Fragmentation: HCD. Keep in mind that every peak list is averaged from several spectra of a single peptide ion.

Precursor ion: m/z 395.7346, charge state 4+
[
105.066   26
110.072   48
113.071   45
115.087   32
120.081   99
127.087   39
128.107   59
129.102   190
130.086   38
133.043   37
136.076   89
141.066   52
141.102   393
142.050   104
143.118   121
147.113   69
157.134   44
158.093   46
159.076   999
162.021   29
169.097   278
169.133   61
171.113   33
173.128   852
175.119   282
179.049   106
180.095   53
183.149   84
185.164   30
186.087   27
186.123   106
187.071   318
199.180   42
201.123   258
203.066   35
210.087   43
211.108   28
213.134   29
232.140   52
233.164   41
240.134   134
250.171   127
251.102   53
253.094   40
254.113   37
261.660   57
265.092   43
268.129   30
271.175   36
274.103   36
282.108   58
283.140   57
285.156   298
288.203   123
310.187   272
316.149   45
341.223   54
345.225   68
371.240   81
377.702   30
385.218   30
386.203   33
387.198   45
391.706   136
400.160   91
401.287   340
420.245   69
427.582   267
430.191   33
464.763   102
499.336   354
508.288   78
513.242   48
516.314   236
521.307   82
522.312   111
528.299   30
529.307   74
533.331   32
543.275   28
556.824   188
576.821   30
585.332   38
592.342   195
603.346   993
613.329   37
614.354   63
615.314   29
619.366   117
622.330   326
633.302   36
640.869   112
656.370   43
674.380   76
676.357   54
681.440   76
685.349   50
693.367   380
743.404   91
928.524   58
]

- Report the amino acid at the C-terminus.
  K, lysine.

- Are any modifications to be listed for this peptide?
  Modifications to report: none.

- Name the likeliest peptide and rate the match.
  SIVPAALGKEDPVRK
Confidence: very strong

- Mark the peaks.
  173.128: a2; 499.336: y4; 427.582: y12+++; 201.123: b2; 592.342: y11++; 129.102: y1-H2O; 556.824: y10++; 240.134: internal PAA; 250.171: y4++; 640.869: y12++; 464.763: y8++; 743.404: y6; 521.307: y9++; 147.113: y1; 928.524: y8; 130.086: y1-NH3; 430.191: internal GKED

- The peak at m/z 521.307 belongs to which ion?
  At m/z 521.307 the ion is y9++, which denotes the last 9 residues (LGKEDPVRK), charge 2+.

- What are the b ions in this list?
  b2.